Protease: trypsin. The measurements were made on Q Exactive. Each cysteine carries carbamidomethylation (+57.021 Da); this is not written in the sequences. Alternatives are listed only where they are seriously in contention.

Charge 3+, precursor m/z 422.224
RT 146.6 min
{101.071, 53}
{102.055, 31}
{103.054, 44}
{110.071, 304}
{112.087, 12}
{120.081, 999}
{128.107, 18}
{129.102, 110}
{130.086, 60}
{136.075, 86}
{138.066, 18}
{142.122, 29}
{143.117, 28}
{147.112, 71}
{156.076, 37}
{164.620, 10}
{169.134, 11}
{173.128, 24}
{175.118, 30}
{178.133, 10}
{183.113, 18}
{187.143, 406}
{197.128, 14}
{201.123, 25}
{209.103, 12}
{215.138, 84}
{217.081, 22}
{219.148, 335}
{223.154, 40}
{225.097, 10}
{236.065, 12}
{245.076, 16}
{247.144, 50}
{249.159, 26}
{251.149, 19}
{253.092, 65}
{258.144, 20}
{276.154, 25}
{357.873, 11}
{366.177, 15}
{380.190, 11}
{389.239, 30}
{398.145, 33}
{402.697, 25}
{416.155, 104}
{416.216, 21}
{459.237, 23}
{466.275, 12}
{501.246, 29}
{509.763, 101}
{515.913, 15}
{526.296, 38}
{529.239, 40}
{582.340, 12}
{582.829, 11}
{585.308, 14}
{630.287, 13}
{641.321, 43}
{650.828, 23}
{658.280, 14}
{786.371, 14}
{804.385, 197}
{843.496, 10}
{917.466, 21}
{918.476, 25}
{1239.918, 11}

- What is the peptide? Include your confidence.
  FVTLYDHIEK - near certain, 99%

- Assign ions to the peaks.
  {"102.055": "E immonium", "110.071": "H immonium", "120.081": "F immonium", "129.102": "y1-H2O", "130.086": "y1-NH3", "136.075": "Y immonium", "147.112": "y1", "173.128": "internal-VT-CO", "183.113": "internal-VT-H2O", "187.143": "internal-TL-CO", "197.128": "internal-TL-H2O", "201.123": "internal-VT", "215.138": "internal-TL", "219.148": "a2", "223.154": "internal-HI-CO", "225.097": "internal-DH-CO", "247.144": "b2", "251.149": "internal-HI", "253.092": "internal-DH", "258.144": "y2-H2O", "276.154": "y2", "366.177": "internal-DHI", "380.190": "internal-HIE", "389.239": "y3", "402.697": "y6^2+", "416.155": "internal-YDH", "416.216": "parent-H2O^3+", "459.237": "y7^2+", "501.246": "y8-NH3^2+", "509.763": "y8^2+", "526.296": "y4", "529.239": "internal-LYDH", "641.321": "y5", "786.371": "y6-H2O", "804.385": "y6", "917.466": "y7"}

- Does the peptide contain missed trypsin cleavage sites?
  Count: 0.

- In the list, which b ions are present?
  b2.